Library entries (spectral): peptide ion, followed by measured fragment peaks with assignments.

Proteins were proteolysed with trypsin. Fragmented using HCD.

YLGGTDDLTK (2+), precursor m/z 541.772
84.045:39;
84.081:73 K-NH3 immonium;
86.097:390 L/I immonium;
101.071:79;
110.071:73;
113.071:42;
120.080:74;
129.102:179 y1-H2O+;
130.086:35 y1-NH3+;
131.081:39;
136.075:1000 Y immonium;
143.117:47;
147.112:73 y1+;
166.061:26;
166.085:22;
170.092:34;
175.118:21;
198.086:26;
200.138:28;
220.107:41;
228.133:31 internal LGG;
229.154:25;
248.160:69 y2+;
249.159:526 a2+;
266.160:26;
277.154:63 b2+;
279.133:41;
294.154:32;
361.243:46 y3+;
428.139:28;
446.149:29;
476.270:37 y4+;
531.237:22;
559.233:24;
743.376:22;
749.366:33 y7+;
788.374:31 y8-H2O+;
789.459:50;
806.385:351 y8+;
919.471:47 y9+
Confidence: very high

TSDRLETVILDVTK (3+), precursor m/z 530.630
110.071:147;
120.081:588;
129.102:378 y1-H2O+;
130.086:163 y1-NH3+;
136.076:149;
147.113:339 y1+;
159.091:152;
161.092:279 a2+;
166.086:258;
173.128:255 internal TV-CO;
185.165:147;
187.107:128;
189.087:169 b2+;
199.180:233 internal IL-CO;
201.123:248 internal TV;
227.175:143 internal IL;
229.118:135 internal LD;
230.149:172 y2-H2O+;
248.160:803 y2+;
263.138:390;
342.202:356 internal ILD;
347.228:380 y3+;
384.201:160;
393.192:145 b7-H2O++;
429.232:152 internal LDVT;
462.255:560 y4+;
573.297:141 b5+;
575.339:1000 y5+;
674.344:127 a6+;
688.423:921 y6+;
701.401:169 y12++;
702.337:531 b6+;
744.916:237 y13++;
759.363:157;
775.391:131 a7+;
785.377:528 b7-H2O+;
787.498:158 y7+;
803.388:694 b7+;
874.461:254 a8+;
902.456:541 b8+
Confidence: very high